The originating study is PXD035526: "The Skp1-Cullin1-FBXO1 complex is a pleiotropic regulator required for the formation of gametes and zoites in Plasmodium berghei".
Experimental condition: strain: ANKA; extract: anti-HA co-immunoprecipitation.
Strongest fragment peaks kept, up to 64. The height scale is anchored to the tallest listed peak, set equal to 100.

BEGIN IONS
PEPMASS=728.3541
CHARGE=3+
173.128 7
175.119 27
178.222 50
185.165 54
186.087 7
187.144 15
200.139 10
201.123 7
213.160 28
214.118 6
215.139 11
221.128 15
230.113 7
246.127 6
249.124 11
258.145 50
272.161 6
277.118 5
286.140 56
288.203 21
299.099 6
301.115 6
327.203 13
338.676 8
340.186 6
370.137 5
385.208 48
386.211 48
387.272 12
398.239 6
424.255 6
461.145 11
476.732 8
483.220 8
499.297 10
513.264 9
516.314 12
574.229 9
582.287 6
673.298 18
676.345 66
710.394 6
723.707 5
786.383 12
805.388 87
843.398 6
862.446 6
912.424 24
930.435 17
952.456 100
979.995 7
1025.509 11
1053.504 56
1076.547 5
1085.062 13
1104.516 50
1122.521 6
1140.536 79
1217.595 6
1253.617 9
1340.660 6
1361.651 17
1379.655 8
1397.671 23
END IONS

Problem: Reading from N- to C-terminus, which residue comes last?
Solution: R, arginine.

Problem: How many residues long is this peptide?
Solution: Its length is 19 residues.

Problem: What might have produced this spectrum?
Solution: IVNADC(cam)IGSLSTFEC(cam)EVIR
Match confidence: 0.99

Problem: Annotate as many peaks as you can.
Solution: 175.119 (y1); 288.203 (y2); 387.272 (y3); 516.314 (y4); 676.345 (y5); 338.676 (y5²⁺); 805.388 (y6); 952.456 (y7); 476.732 (y7²⁺); 1053.504 (y8); 1140.536 (y9); 1253.617 (y10); 1340.660 (y11); 1397.671 (y12); 213.160 (b2); 327.203 (b3); 398.239 (b4); 513.264 (b5); 673.298 (b6); 786.383 (b7); 843.398 (b8); 930.435 (b9); 1122.521 (y9-H2O); 1379.655 (y12-H2O); 912.424 (b9-H2O); 1025.509 (b10-H2O); 1361.651 (b13-NH3); 185.165 (a2); 173.128 (int(SL-CO)); 186.087 (int(NA)); 201.123 (int(SL)); 214.118 (int(VN)); 221.128 (int(TF-CO)); 249.124 (int(TF)); 258.145 (int(IGS)); 277.118 (int(FE)); 301.115 (int(NAD)); 461.145 (int(NADC(cam)))

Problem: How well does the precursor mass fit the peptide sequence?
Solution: +0.3 ppm, based on a calculated m/z of 728.3539.

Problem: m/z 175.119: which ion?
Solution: The peak at m/z 175.119 is the ion y1, which here means the last residue (R), charge 1+.